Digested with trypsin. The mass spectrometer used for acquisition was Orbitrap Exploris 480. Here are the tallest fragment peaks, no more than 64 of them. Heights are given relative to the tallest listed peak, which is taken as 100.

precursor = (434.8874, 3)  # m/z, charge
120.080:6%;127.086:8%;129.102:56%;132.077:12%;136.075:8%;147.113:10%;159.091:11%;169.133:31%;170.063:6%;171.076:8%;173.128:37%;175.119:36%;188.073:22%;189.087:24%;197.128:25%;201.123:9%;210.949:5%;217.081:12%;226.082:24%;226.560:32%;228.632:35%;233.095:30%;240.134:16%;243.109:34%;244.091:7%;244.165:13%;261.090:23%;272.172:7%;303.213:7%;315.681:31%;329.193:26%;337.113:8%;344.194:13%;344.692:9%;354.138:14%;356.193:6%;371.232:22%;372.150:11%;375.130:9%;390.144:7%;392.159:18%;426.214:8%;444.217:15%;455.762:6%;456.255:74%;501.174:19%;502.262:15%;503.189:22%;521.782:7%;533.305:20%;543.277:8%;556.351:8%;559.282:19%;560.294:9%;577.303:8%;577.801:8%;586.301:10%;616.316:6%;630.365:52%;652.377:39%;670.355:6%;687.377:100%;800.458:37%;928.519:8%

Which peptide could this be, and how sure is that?
#1 MENQLGPTERK (0.99)

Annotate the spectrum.
147.113: y1, 303.213: y2, 533.305: y4, 630.365: y5, 315.681: y5(2+), 687.377: y6, 344.194: y6(2+), 800.458: y7, 928.519: y8, 521.782: y9(2+), 586.301: y10(2+), 261.090: b2, 375.130: b3, 503.189: b4, 129.102: y1-H2O, 670.355: y6-NH3, 455.762: y8-H2O(2+), 456.255: y8-NH3(2+), 577.303: y10-H2O(2+), 577.801: y10-NH3(2+), 233.095: a2, 354.138: int(ENQ-H2O), 356.193: int(NQL), 372.150: int(ENQ)